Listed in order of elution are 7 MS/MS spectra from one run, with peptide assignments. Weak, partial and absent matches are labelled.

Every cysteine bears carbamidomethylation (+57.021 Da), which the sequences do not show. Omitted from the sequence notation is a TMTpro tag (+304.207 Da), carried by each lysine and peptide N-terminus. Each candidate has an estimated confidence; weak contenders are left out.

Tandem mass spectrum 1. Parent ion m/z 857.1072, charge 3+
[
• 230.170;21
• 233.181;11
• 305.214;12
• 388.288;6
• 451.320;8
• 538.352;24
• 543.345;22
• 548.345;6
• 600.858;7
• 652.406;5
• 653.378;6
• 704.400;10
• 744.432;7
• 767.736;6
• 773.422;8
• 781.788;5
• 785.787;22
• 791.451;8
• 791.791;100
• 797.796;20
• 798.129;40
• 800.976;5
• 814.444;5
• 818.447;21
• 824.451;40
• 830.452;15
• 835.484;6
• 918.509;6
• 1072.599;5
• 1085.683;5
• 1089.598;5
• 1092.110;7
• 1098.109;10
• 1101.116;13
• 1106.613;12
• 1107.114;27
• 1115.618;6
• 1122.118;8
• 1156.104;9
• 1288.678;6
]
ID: SRSS[Phospho]S[Phospho]ISSIDKDSK (0.60) or SRS[Phospho]SS[Phospho]ISSIDKDSK (0.30) or another sequence or form (0.10)
These differ only in where the modification sits.
Ion assignments, assuming the first: whole tag (305.214), y1 (451.320), y2 (538.352), y4++ (543.345), b2 (548.345), y5++ (600.858), y3 (653.378), b4-H3PO4 (704.400), y8++ (744.432), y9++ (800.976), precursor-H3PO4+++ (824.451), y10-H3PO4++ (835.484), y4 (1085.683)

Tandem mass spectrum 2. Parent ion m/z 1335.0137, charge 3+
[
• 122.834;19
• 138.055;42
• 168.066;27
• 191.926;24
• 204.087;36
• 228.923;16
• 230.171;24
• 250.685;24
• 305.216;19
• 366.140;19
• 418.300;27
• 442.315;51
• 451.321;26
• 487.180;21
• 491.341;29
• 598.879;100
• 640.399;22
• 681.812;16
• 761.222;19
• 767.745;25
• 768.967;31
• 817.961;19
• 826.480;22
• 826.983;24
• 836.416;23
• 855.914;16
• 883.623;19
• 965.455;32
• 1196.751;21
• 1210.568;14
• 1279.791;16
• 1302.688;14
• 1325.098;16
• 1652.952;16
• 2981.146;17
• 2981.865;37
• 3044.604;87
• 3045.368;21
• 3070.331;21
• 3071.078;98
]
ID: ICEEETGSTSIQAADSTAVNGSIT[Phospho]PTDKK (0.90)
Bond coverage: 8 of 28 | Stretches of unproven order: C2-E4, T6-S8, T9-N20, G21-T24, P25-D27
Ion assignments: whole tag (305.216), b1 (418.300), y2++ (442.315), y1 (451.321), y5++ (598.879), y6-H3PO4++ (640.399), y9-H3PO4++ (768.967), y9++ (817.961), b4 (836.416), y2 (883.623), b5 (965.455), y5 (1196.751), b8 (1210.568), y6-H3PO4 (1279.791)

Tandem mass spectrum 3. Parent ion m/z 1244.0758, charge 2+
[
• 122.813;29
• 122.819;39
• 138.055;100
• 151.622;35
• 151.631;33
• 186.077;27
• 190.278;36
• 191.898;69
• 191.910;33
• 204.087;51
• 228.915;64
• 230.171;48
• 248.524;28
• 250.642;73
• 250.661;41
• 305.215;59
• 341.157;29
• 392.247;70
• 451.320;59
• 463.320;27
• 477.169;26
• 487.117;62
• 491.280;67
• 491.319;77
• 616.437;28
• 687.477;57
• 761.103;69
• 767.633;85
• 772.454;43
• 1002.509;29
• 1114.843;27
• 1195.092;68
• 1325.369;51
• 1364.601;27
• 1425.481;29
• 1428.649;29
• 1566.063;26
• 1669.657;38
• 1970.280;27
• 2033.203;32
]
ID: SVPT[Phospho]VDSGNEDDDSSFK (0.65) or SVPTVDS[Phospho]GNEDDDSSFK (0.25)
These differ only in where the modification sits.
Ion assignments, assuming the first: whole tag (305.215), b1 (392.247), y1 (451.320), a2 (463.320), b2 (491.319), y4 (772.454), y6 (1002.509), precursor-H3PO4++ (1195.092)

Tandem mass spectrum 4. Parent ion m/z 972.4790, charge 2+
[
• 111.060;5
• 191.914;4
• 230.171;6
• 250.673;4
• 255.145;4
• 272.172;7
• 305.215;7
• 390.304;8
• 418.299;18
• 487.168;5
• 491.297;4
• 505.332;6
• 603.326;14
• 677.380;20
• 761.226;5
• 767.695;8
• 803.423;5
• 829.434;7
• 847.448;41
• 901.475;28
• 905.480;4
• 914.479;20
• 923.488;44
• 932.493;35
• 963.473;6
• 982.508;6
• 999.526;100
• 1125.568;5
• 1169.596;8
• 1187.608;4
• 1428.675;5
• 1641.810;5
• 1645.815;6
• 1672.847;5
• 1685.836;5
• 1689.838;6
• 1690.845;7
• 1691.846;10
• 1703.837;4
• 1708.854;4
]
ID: LSGDTS[Phospho]PPTTPSFPR (0.80) or LSGDT[Phospho]SPPTTPSFPR (0.10)
These differ only in where the modification sits.
Ion assignments, assuming the first: y2-NH3 (255.145), y2 (272.172), whole tag (305.215), a1 (390.304), b1 (418.299), b2 (505.332), y5 (603.326), b4 (677.380), b6-H3PO4 (847.448), precursor-H3PO4++ (923.488), precursor-H2O++ (963.473), y9-NH3 (982.508), y9 (999.526), y11-H3PO4 (1169.596), y14-H3PO4 (1428.675)

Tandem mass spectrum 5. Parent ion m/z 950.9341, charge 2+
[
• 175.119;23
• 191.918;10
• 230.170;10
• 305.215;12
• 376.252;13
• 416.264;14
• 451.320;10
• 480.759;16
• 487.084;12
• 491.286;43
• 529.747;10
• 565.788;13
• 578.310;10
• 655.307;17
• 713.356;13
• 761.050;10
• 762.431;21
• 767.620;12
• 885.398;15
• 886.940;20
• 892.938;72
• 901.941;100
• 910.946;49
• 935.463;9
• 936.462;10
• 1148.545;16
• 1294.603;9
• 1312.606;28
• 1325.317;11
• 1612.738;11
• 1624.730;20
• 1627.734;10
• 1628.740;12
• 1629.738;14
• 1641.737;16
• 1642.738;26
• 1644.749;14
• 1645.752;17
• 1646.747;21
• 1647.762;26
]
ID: ADSLASS[Phospho]TEMAMFR (0.65) or ADSLAS[Phospho]STEMAMFR (0.30)
These differ only in where the modification sits.
Ion assignments, assuming the first: y1 (175.119), whole tag (305.215), b1 (376.252), b3 (578.310), y5 (655.307), b5 (762.431), y7 (885.398), precursor-H3PO4++ (901.941), y12-H3PO4 (1312.606)

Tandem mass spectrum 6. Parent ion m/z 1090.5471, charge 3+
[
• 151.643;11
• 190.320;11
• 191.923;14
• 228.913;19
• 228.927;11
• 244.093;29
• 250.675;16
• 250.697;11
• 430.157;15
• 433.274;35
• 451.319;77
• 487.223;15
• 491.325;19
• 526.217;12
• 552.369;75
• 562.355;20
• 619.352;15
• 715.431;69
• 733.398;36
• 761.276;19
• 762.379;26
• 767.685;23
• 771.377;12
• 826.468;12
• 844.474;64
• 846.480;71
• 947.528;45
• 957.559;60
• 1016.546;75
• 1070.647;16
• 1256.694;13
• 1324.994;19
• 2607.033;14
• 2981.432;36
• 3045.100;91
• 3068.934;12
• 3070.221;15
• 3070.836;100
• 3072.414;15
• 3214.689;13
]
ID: QWNLTS[Phospho]PSEETLNEGEILEYTK (0.90)
Bond coverage: 12 of 21 | Stretches of unproven order: S6-E14, G15-E16
Ion assignments: NE internal (244.093), NEGE internal (430.157), b1 (433.274), y1 (451.319), y2 (552.369), b2 (619.352), y3 (715.431), b3 (733.398), y4-H2O (826.468), y4 (844.474), b4 (846.480), b5 (947.528), y5 (957.559), b6-H3PO4 (1016.546), y6 (1070.647), y8 (1256.694)

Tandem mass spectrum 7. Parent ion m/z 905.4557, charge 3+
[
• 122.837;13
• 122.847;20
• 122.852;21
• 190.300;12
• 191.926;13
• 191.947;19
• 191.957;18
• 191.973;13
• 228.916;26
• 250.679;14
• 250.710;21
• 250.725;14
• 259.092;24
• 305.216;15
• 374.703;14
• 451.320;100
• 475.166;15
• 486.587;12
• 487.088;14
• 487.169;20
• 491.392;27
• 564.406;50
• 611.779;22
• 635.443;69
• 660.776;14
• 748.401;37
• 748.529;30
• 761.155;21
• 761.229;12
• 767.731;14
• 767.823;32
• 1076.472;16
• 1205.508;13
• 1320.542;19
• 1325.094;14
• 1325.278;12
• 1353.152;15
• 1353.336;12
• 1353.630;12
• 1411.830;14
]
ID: QM[Oxidation]S[Phospho]VTEEDLEEFQLALK (0.95)
Bond coverage: 7 of 16 | Stretches of unproven order: Q1-E6, L9-Q13
Ion assignments: whole tag (305.216), y1 (451.320), TEED internal (475.166), y2 (564.406), y3 (635.443), b4-H3PO4 (748.401), y4 (748.529), b6 (1076.472), b7 (1205.508), b8 (1320.542)

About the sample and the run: The sample material stems from Mus musculus. Sample conditions: material: whole brain; time: postnatal day 21; extract: phosphopeptide immunoaffinity enrichment. Protease for the digest: trypsin. Mass spectrometer Orbitrap Fusion, fragmentation HCD.